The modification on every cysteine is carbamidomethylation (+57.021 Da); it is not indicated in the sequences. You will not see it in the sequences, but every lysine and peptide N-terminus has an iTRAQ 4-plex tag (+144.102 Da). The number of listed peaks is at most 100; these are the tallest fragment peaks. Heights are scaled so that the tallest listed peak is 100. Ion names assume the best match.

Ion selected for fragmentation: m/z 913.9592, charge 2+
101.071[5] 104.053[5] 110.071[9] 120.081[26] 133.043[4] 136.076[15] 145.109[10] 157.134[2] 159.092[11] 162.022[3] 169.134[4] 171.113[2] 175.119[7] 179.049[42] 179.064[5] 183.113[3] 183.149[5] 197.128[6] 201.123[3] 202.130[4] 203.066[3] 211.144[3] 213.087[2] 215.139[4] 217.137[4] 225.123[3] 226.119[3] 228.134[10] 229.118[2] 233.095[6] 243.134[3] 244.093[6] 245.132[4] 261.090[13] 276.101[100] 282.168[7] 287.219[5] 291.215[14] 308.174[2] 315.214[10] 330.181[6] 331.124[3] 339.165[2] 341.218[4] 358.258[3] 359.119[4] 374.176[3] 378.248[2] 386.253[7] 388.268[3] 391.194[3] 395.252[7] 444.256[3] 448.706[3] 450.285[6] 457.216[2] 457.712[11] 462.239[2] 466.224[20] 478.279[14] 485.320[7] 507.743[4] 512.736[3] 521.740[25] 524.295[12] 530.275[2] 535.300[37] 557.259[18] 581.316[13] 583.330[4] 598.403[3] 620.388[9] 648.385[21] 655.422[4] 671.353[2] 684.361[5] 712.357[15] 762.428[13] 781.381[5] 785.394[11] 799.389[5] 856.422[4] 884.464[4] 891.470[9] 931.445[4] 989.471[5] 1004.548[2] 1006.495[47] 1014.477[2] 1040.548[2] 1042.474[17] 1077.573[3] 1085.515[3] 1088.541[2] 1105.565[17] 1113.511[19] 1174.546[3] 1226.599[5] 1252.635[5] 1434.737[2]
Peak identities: 179.049 y1 | 276.101 y2 | 202.130 b1 | 315.214 b2 | 478.279 b3 | 535.300 b4 | 648.385 b5 | 762.428 b6 | 891.470 b7 | 1006.495 b8 | 1105.565 b9 | 1252.635 b10 | 989.471 b8-NH3 | 1088.541 b9-NH3 | 1434.737 b12-H2O | 287.219 a2 | 450.285 a3 | 620.388 a5 | 1077.573 a9 | 169.134 int VP-CO | 171.113 int GI | 183.113 int LS-H2O | 197.128 int VP | 201.123 int LS | 228.134 int IN | 244.093 int NE | 359.119 int NED | 120.081 immonium F | 133.043 immonium C(cam) | 136.076 immonium Y | 145.109 intact tag
Best hit: GLYGINEDVFLSVPC (prob. 99%)
Molecular formula: C80[13C]3H127N18[15N]O25S
Monoisotopic mass: 1825.9042 Da
Cleavages seen: 12 of 14
Termini: one end was not made by the enzyme
Residues the ladder does not order: L11-V13

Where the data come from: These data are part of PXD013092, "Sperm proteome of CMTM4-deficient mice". The sample was obtained from Mus musculus. Conditions of this sample: material: sperm; itraq mix: Cmtm4 knockout and wild type. Proteolysis: trypsin. Data acquired on Q Exactive.